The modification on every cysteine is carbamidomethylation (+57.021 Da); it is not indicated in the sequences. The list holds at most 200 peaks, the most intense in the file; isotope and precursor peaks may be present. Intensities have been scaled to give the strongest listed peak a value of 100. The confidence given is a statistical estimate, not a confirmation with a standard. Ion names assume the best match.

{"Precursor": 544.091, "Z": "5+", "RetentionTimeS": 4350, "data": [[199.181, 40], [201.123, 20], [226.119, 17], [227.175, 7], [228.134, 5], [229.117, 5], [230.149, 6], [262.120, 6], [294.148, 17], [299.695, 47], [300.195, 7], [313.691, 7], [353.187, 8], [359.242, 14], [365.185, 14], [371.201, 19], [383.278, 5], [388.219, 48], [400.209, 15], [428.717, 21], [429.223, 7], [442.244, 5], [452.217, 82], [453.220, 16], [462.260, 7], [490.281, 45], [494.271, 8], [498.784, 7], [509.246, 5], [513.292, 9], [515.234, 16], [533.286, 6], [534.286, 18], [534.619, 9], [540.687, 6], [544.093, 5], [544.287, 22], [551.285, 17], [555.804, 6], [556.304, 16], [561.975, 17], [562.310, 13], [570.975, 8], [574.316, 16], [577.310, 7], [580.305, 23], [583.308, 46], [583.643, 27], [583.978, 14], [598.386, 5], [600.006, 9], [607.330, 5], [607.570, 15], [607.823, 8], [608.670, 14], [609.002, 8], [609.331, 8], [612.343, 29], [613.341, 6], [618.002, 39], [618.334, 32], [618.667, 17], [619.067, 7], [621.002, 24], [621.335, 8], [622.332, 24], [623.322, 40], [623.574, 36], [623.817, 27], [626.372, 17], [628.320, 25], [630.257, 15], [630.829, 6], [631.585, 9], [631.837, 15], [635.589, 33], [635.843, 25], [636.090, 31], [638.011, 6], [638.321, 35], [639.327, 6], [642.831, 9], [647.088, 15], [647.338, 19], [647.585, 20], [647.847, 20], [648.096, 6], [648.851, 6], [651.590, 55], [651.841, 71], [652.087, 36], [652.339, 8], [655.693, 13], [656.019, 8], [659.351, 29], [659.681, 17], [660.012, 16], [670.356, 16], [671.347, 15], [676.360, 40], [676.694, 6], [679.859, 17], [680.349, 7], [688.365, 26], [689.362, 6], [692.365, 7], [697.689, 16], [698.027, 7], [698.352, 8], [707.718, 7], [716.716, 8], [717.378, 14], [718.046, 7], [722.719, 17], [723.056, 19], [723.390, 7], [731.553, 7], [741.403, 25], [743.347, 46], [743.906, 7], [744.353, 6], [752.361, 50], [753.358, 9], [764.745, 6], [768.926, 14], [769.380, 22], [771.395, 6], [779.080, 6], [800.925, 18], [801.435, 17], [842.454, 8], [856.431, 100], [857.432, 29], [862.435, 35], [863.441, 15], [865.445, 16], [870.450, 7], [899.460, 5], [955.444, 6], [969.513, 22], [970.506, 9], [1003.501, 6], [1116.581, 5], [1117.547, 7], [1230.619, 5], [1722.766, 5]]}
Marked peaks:
294.148  y2
365.185  y3
452.217  y4
551.285  y5
638.321  y6
752.361  y7
865.445  y8
743.906  y13++
800.925  y14++
534.286  y14+++
583.308  y15+++
621.002  y16+++
659.351  y17+++
697.689  y18+++
227.175  b2
383.278  b3
626.372  b5
313.691  b5++
741.403  b6
371.201  b6++
856.431  b7
428.717  b7++
969.513  b8
1116.581  b9
1230.619  b10
679.859  b11++
618.002  b15+++
655.693  b16+++
722.719  b18+++
230.149  y2-CH4SO
388.219  y4-CH4SO
574.316  y6-CH4SO
688.365  y7-CH4SO
768.926  y14-CH4SO++
671.347  b11-NH3++
199.181  a2
540.687  precursor-NH3^5
544.093  precursor^5
400.209  int. RGW
494.271  int. VKEH
513.292  int. IRGW
515.234  int. RGWD
429.223  b7++ isotope
453.220  y4 isotope
534.619  y14+++ isotope
583.643  y15+++ isotope
583.978  y15+++ 2nd isotope
618.334  b15+++ isotope
618.667  b15+++ 2nd isotope
621.335  y16+++ isotope
639.327  y6 isotope
659.681  y17+++ isotope
660.012  y17+++ 2nd isotope
698.027  y18+++ isotope
723.056  b18+++ isotope
723.390  b18+++ 2nd isotope
753.358  y7 isotope
857.432  b7 isotope
Possible identities:
1. LIRGWDDLFNKVKEHINSVSAM[+15.9949]K (0.99)
Formula: C121H194N34O35S
Calculated monoisotopic mass: 2715.4167 Da
Share of listed intensity explained: 47%
Bond coverage: 16 of 22
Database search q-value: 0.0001
Source protein: Cytoplasmic dynein 1 heavy chain 1 (Dync1h1, Q9JHU4)
Residues: 1484-1506
Observed mass: 2715.419 Da
Order not fixed by the main ion series: G4-W5, V12-H15, M22-K23

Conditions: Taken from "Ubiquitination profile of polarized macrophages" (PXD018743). organism=Mus musculus. Experimental condition: material: macrophages; treatment: lipopolysaccharide; extract: K-ε-GG ubiquitin remnant peptide enrichment. The proteins underwent trypsin digestion. Spectra were acquired by HCD fragmentation; the instrument was Q Exactive.